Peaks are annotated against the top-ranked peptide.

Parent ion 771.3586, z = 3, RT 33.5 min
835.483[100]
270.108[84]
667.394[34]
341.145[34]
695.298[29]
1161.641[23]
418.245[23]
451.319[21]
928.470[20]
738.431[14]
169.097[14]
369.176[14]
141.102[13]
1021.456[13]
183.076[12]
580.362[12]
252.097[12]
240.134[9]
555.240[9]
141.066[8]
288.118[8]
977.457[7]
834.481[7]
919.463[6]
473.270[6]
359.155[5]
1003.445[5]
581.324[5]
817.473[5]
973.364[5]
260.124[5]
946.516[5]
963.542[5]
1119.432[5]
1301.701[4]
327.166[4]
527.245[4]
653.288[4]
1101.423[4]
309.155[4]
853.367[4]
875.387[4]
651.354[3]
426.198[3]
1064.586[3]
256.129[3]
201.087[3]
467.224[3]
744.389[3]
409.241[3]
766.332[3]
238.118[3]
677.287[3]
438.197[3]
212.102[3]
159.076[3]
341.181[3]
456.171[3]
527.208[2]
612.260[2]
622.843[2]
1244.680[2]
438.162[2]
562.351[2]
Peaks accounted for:
mz,ion
451.32,y1 +K[TMTpro]
580.36,y2 +E
667.39,y3 +S
738.43,y4 +A
835.48,y5 +P
418.25,y5^2+
963.54,y6 +Q
1064.59,y7 +T
1161.64,y8 +P
581.32,y8^2+
977.46,y16^2+
201.09,b2 +[Acetyl]-SA
288.12,b3 +S
359.16,b4 +A
527.25,b6 +PA
562.35,y2-H2O
817.47,y5-H2O
409.24,y5-H2O^2+
946.52,y6-NH3
473.27,y6-H2O^2+
1244.68,y9-H3PO4
622.84,y9-H3PO4^2+
1301.70,y10-H3PO4
651.35,y10-H3PO4^2+
744.39,y12-H3PO4^2+
928.47,y16-H3PO4^2+
183.08,b2-H2O
270.11,b3-H2O
341.15,b4-H2O
438.20,b5-H2O
766.33,b9-H2O
260.12,a3
141.07,int(AS-H2O)
141.10,int(AP-CO)
159.08,int(AS)
169.10,int(AP)
238.12,int(SAP-H2O)
240.13,int(APA)
256.13,int(SAP)
309.16,int(PTQ-H2O)
327.17,int(PTQ)
369.18,int(PAAE)
426.20,int(PAAEG)
555.24,int(PAAEGE)
Top hit: [Acetyl]-SASAPAAEGEGT[Phospho]PTQPASEK[TMTpro]
Reliability: almost certain
Mods: acetylation on the N-terminus, phosphorylation on T12 and a TMTpro tag on K20
Molecular formula: C87[13C]7H152N23[15N]2O40P
Theoretical neutral mass: 2311.0542 Da
Precursor error: -0.1 ppm
Explained intensity: 82%
Backbone bonds with an ion: 12 of 19
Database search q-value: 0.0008
Protein: Protein DEK (DEK, P35659)
Organism: Homo sapiens
Measured neutral mass: 2311.054 Da

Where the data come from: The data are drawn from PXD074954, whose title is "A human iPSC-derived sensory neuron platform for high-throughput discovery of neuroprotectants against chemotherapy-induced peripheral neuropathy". The sample comes from Homo sapiens. Experimental condition: run type: fraction series; extract: Fe-NTA phosphopeptide enrichment; fraction: 18. Enzymatic digestion was performed using trypsin. Setup: Orbitrap Ascend, HCD.